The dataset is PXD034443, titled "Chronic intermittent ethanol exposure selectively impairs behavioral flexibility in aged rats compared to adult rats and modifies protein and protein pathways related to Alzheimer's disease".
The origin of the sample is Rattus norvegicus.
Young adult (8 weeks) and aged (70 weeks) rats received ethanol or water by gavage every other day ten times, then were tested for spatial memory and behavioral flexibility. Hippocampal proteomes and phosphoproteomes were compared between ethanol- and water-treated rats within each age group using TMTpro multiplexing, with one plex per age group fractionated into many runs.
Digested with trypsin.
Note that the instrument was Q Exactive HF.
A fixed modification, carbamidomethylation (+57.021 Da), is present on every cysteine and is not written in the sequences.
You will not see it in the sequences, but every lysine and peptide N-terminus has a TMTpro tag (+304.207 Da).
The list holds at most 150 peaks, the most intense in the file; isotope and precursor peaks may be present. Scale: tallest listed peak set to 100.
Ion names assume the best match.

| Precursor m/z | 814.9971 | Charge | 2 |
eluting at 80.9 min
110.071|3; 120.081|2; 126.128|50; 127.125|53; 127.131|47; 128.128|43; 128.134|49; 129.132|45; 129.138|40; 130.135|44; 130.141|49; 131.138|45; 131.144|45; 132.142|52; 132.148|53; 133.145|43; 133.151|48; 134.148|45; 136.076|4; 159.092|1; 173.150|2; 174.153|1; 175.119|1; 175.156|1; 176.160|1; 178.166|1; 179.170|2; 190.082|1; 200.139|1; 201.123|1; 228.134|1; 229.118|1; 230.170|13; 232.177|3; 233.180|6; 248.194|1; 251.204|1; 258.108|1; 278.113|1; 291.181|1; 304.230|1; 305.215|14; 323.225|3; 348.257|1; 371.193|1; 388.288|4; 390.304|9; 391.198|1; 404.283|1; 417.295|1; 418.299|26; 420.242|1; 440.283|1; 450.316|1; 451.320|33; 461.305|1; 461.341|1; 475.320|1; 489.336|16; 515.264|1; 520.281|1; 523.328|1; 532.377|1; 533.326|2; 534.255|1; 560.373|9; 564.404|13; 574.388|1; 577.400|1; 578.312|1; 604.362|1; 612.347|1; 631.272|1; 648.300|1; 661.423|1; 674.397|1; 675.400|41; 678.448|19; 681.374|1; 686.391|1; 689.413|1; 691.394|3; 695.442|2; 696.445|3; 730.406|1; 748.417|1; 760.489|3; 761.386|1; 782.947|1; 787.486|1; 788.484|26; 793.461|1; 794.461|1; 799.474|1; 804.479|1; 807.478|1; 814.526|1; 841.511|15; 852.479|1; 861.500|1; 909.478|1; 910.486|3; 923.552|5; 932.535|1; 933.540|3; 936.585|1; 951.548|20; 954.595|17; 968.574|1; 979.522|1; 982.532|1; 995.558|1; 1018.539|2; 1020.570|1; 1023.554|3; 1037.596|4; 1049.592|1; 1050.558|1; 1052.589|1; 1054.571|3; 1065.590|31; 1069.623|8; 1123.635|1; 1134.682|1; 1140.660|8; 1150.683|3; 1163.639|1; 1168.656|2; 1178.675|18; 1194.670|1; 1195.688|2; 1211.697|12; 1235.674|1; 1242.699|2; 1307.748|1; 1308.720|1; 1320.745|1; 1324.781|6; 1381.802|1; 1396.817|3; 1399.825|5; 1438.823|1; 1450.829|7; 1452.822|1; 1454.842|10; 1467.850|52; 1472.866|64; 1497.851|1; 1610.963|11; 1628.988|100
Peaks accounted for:
451.320	y1
564.404	y2
678.448	y3
841.511	y4
954.595	y5
1069.623	y6
1140.660	y7
1211.697	y8
418.299	b1
489.336	b2
560.373	b3
675.400	b4
788.484	b5
951.548	b6
1065.590	b7
1178.675	b8
661.423	y3-NH3
1052.589	y6-NH3
1123.635	y7-NH3
1194.670	y8-NH3
933.540	b6-H2O
390.304	a1
461.341	a2
532.377	a3
760.489	a5
923.552	a6
1037.596	a7
1150.683	a8
1628.988	prec
200.139	int. NI-CO
201.123	int. DL-CO
228.134	int. NI
229.118	int. DL
258.108	int. AAD
278.113	int. YN
371.193	int. AADL
391.198	int. LYN
136.076	Imm-Y
305.215	whole tag
126.128	reporter
127.125	reporter
127.131	reporter
128.128	reporter
128.134	reporter
129.132	reporter
129.138	reporter
130.135	reporter
130.141	reporter
131.138	reporter
131.144	reporter
132.142	reporter
132.148	reporter
133.145	reporter
133.151	reporter
134.148	reporter
Possible sequences: {"LAADLYNIK": "99%"}
Mods: only the fixed ones | Molecular formula: C63[13C]14H127N13[15N]4O20 | Precursor error: +0.1 ppm | Backbone bonds with an ion: 8 of 8 | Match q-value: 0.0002 | Protein match: Arf-GAP with SH3 domain, ANK repeat and PH domain-containing protein 1 (Asap1, Q1AAU6) | Position in protein: 268-276 | Residues whose order the peaks leave open: none